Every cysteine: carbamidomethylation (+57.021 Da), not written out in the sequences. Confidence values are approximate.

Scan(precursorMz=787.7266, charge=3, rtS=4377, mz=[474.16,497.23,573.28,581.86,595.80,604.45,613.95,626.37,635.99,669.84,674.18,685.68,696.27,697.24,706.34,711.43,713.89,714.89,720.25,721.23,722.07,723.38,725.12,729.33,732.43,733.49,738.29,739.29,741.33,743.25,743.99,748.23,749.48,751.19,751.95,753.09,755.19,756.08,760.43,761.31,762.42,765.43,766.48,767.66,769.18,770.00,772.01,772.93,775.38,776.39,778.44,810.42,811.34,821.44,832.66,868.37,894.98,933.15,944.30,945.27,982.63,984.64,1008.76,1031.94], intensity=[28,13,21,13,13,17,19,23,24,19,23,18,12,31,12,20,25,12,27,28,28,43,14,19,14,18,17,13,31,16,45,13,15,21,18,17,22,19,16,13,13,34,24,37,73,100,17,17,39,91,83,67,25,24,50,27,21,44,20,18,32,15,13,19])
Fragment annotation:
ion	m/z
y(15)++	776.39
b(8)+	810.42
y(16)++	832.66
y(18)++	933.15
y(19)++	982.63
b(7)+	697.24
y(4)+	474.16
y(17)++	868.37
y(6)+	720.25
b(8)+ isotope	811.34
b(17)++	821.44
b(6)+	626.37
y(5)+	573.28
b(18)++	894.98
y(20)++	1031.94
y(11)++	604.45
b(20)++	1008.76
b(5)+	497.23
Putative peptide: GIQVVEAIN[Deamidated]GATTEEGAFVQGNR
Match confidence: leaning, 75%
Neutral mass: 2360.158 Da

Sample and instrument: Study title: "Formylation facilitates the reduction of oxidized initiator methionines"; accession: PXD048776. Species sampled: Escherichia coli. The sample: method: C18 nanoLC, Orbitrap Fusion Lumos, positive mode, DDA CID. Digested with trypsin. MS2 fragmentation method: CID. Low-resolution MS/MS; allow 0.5 m/z on fragment masses.